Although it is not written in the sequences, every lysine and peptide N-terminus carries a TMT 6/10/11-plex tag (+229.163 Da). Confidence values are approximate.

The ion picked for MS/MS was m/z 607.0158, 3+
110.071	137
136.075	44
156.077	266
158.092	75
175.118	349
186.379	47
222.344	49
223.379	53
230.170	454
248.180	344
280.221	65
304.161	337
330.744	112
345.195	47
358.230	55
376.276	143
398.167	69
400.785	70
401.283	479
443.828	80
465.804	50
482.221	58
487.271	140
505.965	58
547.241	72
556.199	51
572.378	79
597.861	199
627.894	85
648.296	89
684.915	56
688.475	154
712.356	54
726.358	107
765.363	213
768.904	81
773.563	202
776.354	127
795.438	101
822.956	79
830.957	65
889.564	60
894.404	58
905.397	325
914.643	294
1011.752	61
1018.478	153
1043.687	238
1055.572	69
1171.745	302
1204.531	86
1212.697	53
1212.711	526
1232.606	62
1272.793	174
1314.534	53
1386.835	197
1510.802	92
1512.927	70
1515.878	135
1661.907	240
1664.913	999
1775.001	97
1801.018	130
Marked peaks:
* 175.118 = y1
* 304.161 = y2
* 547.241 = y4
* 648.296 = y5
* 776.354 = y6
* 905.397 = y7
* 1018.478 = y8
* 1232.606 = y10
* 688.475 = b2
* 401.283 = b3 2+
* 914.643 = b4
* 1043.687 = b5
* 1171.745 = b6
* 1272.793 = b7
* 1386.835 = b8
* 1515.878 = b9
* 822.956 = b10 2+
* 158.092 = y1-NH3
* 627.894 = b7-H2O 2+
* 684.915 = b8-H2O 2+
* 773.563 = a3
* 230.170 = cleaved tag
Best candidate: KTLIEQTNEER
Posterior probability: 0.99
Mods: only the fixed ones | Chemical formula: C72[13C]8H137N19[15N]2O26 | Share of listed intensity explained: 45% | Backbone bonds with an ion: 10 of 10 | Neutral mass: 1818.026 Da

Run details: Organism(s): Canis lupus familiaris. Sample details: strain: MDCK-II. Cleavage enzyme: trypsin. Mass spectrometer: Orbitrap Fusion Lumos.